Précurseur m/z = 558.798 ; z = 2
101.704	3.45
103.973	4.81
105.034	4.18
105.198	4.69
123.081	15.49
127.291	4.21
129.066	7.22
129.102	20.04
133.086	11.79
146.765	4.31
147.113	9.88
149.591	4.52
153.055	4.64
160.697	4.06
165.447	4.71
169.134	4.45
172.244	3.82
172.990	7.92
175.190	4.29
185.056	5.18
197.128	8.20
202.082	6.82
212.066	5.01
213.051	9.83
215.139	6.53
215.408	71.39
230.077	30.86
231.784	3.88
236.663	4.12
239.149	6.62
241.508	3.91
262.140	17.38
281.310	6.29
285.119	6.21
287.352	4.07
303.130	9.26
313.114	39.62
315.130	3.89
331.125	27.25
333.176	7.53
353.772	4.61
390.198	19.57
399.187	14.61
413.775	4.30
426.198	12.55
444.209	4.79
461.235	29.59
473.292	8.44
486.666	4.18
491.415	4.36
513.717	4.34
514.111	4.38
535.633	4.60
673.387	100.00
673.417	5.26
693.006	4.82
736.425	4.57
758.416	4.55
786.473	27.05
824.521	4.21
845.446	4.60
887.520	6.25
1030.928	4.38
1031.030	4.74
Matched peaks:
| m/z | ion |
|---|---|
| 129.066 | internal AG |
| 129.102 | y_1-H2O |
| 147.113 | y_1 |
| 197.128 | internal TI-H2O |
| 202.082 | a_2 |
| 212.066 | b_2-H2O |
| 213.051 | b_2-NH3 |
| 215.139 | internal TI |
| 230.077 | b_2 |
| 262.140 | y_2 |
| 303.130 | a_3 |
| 313.114 | b_3-H2O |
| 315.130 | internal AGAD |
| 331.125 | b_3 |
| 333.176 | y_3 |
| 390.198 | y_4 |
| 426.198 | b_4-H2O |
| 444.209 | b_4 |
| 461.235 | y_5 |
| 673.387 | y_7 |
| 786.473 | y_8 |
| 887.520 | y_9 |
ID: DNTILVAGADK
Assignment confidence: 99%
PTMs: none
Elemental formula: C47H81N13O18
Calculated monoisotopic mass: 1115.5823 Da
Measured neutral mass: 1115.581 Da
Residues whose order the peaks leave open: D1-N2, L5-V6

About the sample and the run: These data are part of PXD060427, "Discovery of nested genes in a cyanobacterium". The analysed material came from Synechocystis sp. PCC 6803. Digestion: trypsin. The data come from Q Exactive HF. The peak lists were processed by MaxQuant, which moves fragments of known charge to their 1+ m/z.